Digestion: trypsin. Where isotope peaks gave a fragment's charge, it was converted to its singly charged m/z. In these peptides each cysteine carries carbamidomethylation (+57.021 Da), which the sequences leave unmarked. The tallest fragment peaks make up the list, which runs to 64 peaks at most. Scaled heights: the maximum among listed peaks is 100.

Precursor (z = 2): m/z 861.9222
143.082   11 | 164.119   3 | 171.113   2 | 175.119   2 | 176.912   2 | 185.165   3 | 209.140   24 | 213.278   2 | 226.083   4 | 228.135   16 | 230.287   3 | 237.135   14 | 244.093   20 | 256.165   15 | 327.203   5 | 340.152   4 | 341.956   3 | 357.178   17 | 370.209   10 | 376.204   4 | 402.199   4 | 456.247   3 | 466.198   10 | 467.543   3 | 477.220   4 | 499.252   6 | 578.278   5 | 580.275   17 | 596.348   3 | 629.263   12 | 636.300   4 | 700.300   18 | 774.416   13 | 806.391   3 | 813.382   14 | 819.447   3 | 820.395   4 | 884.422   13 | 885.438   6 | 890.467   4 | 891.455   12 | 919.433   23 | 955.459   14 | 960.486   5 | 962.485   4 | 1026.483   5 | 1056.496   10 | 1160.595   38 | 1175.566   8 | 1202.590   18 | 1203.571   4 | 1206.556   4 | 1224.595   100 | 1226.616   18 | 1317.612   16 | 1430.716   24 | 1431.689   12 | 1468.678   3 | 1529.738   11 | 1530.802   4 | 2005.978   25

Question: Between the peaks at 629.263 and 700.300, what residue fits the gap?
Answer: The gap comes to 71.037. The residue that fits is alanine (A), residue mass 71.037.

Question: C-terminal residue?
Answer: K, lysine.

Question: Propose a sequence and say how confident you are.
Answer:
  [+43.0058]-VINEPTAAALAYGM[+15.9949]DK [0.90]

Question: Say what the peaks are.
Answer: 1224.595 y12 | 1160.595 y12-CH4SO | 700.300 y6 | 357.178 internal INE | 256.165 b2 | 813.382 y7 | 955.459 y9 | 884.422 y8 | 629.263 y5 | 891.455 y9-CH4SO | 143.082 b1 | 370.209 b3 | 466.198 y4 | 499.252 b4 | 327.203 internal AAAL | 1026.483 y10 | 636.300 y6-CH4SO | 402.199 y4-CH4SO